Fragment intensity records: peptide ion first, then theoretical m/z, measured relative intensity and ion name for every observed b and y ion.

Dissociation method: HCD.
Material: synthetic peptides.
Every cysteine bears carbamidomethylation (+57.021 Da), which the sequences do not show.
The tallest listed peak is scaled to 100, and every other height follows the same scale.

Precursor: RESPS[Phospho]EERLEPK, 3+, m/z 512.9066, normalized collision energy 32
(147.113 : 16) "y1"
(244.166 : 100) "y2"
(286.151 : 4) "b2"
(321.700 : 3) "y5++"
(373.183 : 8) "b3"
(386.222 : 28) "y6++"
(450.743 : 2) "y7++"

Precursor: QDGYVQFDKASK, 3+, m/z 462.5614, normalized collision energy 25
(147.113 : 6) "y1"
(217.142 : 4) "y4++"
(234.145 : 4) "y2"
(244.093 : 5) "b2"
(274.656 : 3) "y5++"
(305.182 : 5) "y3"
(348.190 : 17) "y6++"
(412.219 : 37) "y7++"
(433.277 : 9) "y4"
(461.753 : 100) "y8++"
(464.178 : 5) "b4"
(543.285 : 14) "y9++"
(548.304 : 15) "y5"
(563.246 : 4) "b5"
(571.796 : 50) "y10++"
(620.286 : 5) "b11++"
(629.309 : 19) "y11++"
(691.305 : 1) "b6"
(695.372 : 44) "y6"
(823.431 : 15) "y7"
(922.499 : 4) "y8"

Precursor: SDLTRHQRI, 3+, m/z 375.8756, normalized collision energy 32
(132.102 : 2) "y1"
(203.066 : 12) "b2"
(277.164 : 5) "y4++"
(288.203 : 3) "y2"
(355.214 : 4) "y5++"
(405.738 : 100) "y6++"
(416.262 : 9) "y3"
(462.280 : 61) "y7++"
(519.794 : 37) "y8++"
(553.320 : 19) "y4"

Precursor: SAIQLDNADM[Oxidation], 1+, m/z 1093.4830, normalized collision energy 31
(159.076 : 11) "b2"
(166.053 : 39) "y1"
(272.160 : 74) "b3"
(281.080 : 98) "y2"
(352.117 : 34) "y3"
(400.219 : 100) "b4"
(466.160 : 26) "y4"
(513.303 : 40) "b5"
(581.187 : 22) "y5"
(628.330 : 30) "b6"
(694.271 : 25) "y6"
(813.410 : 45) "b8"

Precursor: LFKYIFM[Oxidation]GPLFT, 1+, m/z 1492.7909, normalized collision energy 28
(389.255 : 6) "b3"
(477.271 : 11) "y4"
(534.292 : 23) "y5"
(552.318 : 28) "b4"
(665.402 : 25) "b5"
(681.328 : 30) "y6"
(812.471 : 45) "b6"
(828.396 : 45) "y7"
(941.480 : 14) "y8"
(959.506 : 75) "b7"
(1016.527 : 45) "b8"
(1104.543 : 9) "y9"
(1113.580 : 17) "b9"
(1226.664 : 46) "b10"
(1232.638 : 15) "y10"
(1373.733 : 100) "b11"

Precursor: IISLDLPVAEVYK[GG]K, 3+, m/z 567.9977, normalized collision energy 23
(147.113 : 2) "y1"
(227.175 : 26) "b2"
(314.207 : 3) "b3"
(326.195 : 1) "y4++"
(389.251 : 2) "y2"
(390.716 : 1) "y5++"
(426.235 : 4) "y6++"
(524.295 : 14) "y8++"
(542.318 : 5) "b5"
(552.314 : 16) "y3"
(580.837 : 5) "y9++"
(638.351 : 6) "y10++"
(651.382 : 9) "y4"
(655.403 : 8) "b6"
(694.893 : 5) "y11++"
(738.409 : 100) "y12++"
(752.455 : 2) "b7"
(780.425 : 10) "y5"
(794.951 : 11) "y13++"
(851.462 : 14) "y6"
(922.561 : 2) "b9"
(950.531 : 3) "y7"
(1047.583 : 19) "y8"
(1051.603 : 3) "b10"
(1275.694 : 1) "y10"

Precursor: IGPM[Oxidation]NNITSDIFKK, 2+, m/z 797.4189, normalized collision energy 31
(147.113 : 20) "y1"
(171.113 : 2) "b2"
(268.166 : 4) "b3"
(275.208 : 27) "y2"
(415.201 : 7) "b4"
(422.276 : 24) "y3"
(529.244 : 2) "b5"
(535.360 : 20) "y4"
(643.287 : 6) "b6"
(650.387 : 2) "y5"
(663.840 : 2) "y11++"
(712.366 : 100) "y12++"
(737.419 : 13) "y6"
(740.877 : 52) "y13++"
(756.371 : 6) "b7"
(838.467 : 42) "y7"
(951.551 : 19) "y8"
(1059.478 : 9) "b10"
(1065.594 : 15) "y9"
(1172.562 : 3) "b11"
(1179.637 : 24) "y10"
(1326.672 : 2) "y11"

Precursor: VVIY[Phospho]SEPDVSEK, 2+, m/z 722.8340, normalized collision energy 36
(147.113 : 15) "y1"
(199.144 : 62) "b2"
(276.155 : 6) "y2"
(312.228 : 7) "b3"
(363.187 : 39) "y3"
(462.256 : 37) "y4"
(555.258 : 1) "b4"
(577.283 : 5) "y5"
(623.766 : 16) "y10++"
(674.336 : 100) "y6"
(803.378 : 8) "y7"
(890.410 : 45) "y8"
(1133.440 : 49) "y9"
(1246.524 : 19) "y10"

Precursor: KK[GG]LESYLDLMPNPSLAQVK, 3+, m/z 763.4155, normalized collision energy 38
(147.113 : 16) "y1"
(246.181 : 7) "y2"
(371.240 : 22) "b2"
(371.727 : 11) "y7++"
(374.240 : 10) "y3"
(445.277 : 29) "y4"
(477.274 : 6) "y9++"
(484.324 : 14) "b3"
(546.290 : 24) "b8++"
(558.361 : 13) "y5"
(613.367 : 17) "b4"
(645.393 : 9) "y6"
(700.399 : 19) "b5"
(742.446 : 100) "y7"
(856.489 : 15) "y8"
(863.462 : 28) "b6"
(953.541 : 84) "y9"
(976.546 : 8) "b7"
(1080.572 : 9) "y18++"
(1084.582 : 9) "y10"
(1091.573 : 45) "b8"
(1204.657 : 16) "b9"
(1335.698 : 6) "b10"

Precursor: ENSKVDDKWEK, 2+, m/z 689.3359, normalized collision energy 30
(147.113 : 53) "y1"
(276.155 : 37) "y2"
(459.220 : 37) "b4"
(460.230 : 5) "y7++"
(462.235 : 39) "y3"
(524.277 : 5) "y8++"
(558.288 : 8) "b5"
(567.793 : 3) "y9++"
(590.330 : 45) "y4"
(616.283 : 8) "b10++"
(624.815 : 56) "y10++"
(673.315 : 6) "b6"
(705.357 : 35) "y5"
(788.342 : 13) "b7"
(820.384 : 100) "y6"
(916.437 : 9) "b8"
(919.452 : 95) "y7"
(1047.547 : 5) "y8"
(1102.516 : 14) "b9"
(1231.559 : 23) "b10"

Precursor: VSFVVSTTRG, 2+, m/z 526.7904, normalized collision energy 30
(187.108 : 15) "b2"
(333.188 : 3) "y3"
(334.176 : 27) "b3"
(433.245 : 17) "b4"
(433.740 : 3) "y8++"
(434.236 : 14) "y4"
(521.268 : 64) "y5"
(532.313 : 2) "b5"
(620.336 : 100) "y6"
(719.405 : 37) "y7"
(866.473 : 23) "y8"
(953.505 : 19) "y9"

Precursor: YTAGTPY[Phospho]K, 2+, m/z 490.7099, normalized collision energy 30
(147.113 : 3) "y1"
(265.118 : 24) "b2"
(390.142 : 5) "y2"
(487.195 : 100) "y3"
(588.243 : 12) "y4"
(645.264 : 25) "y5"
(716.302 : 80) "y6"
(817.349 : 25) "y7"

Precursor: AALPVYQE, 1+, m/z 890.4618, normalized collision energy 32
(143.081 : 3) "b2"
(256.166 : 24) "b3"
(276.119 : 28) "y2"
(353.218 : 25) "b4"
(439.182 : 55) "y3"
(452.287 : 18) "b5"
(538.251 : 4) "y4"
(615.350 : 9) "b6"
(635.304 : 100) "y5"
(743.409 : 4) "b7"
(748.388 : 14) "y6"

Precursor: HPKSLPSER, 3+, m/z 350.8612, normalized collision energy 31
(175.119 : 28) "y1"
(225.627 : 4) "b4++"
(235.119 : 30) "b2"
(244.627 : 39) "y4++"
(282.169 : 3) "b5++"
(304.162 : 7) "y2"
(363.214 : 2) "b3"
(391.194 : 64) "y3"
(450.246 : 4) "b4"
(457.259 : 2) "y8++"
(488.246 : 100) "y4"
(563.330 : 2) "b5"
(601.330 : 4) "y5"
(688.362 : 16) "y6"
(816.457 : 4) "y7"